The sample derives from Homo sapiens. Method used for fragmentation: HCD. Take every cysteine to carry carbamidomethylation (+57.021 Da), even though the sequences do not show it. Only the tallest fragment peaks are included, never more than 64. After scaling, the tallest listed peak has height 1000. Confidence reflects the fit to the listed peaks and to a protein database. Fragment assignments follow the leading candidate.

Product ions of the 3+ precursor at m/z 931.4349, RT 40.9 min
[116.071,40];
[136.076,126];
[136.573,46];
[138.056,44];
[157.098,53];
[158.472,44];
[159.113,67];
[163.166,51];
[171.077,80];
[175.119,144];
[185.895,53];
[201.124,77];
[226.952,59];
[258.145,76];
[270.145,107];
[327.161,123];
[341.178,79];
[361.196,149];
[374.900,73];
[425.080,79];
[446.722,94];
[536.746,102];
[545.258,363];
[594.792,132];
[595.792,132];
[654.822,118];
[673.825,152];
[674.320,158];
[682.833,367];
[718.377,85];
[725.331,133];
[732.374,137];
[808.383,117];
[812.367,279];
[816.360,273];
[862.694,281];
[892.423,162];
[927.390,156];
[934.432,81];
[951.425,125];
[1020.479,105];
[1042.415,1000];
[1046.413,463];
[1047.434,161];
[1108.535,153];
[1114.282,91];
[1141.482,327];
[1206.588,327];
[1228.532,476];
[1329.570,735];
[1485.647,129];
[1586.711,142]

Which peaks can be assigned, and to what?
y8+ 1042.415, y11+ 1329.570, y10+ 1228.532, b14++ 682.833, b11-H2O++ 545.258, y9+ 1141.482, b12+ 1206.588, y6+ 812.367, b9+ 892.423, b14-NH3++ 674.320, y7+ 927.390, b14-H2O++ 673.825, y2+ 361.196, y1+ 175.119, y14+ 1586.711, b15++ 732.374, y5+ 725.331, b12-H2O++ 594.792, y13+ 1485.647, Imm-Y 136.076, b10+ 1020.479, b9++ 446.722, VT internal 201.124, VTG internal 258.145, GV internal 157.098

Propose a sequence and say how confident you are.
VRYGSGSGQQSVTGVTSVDDSNSYWR, probability 99%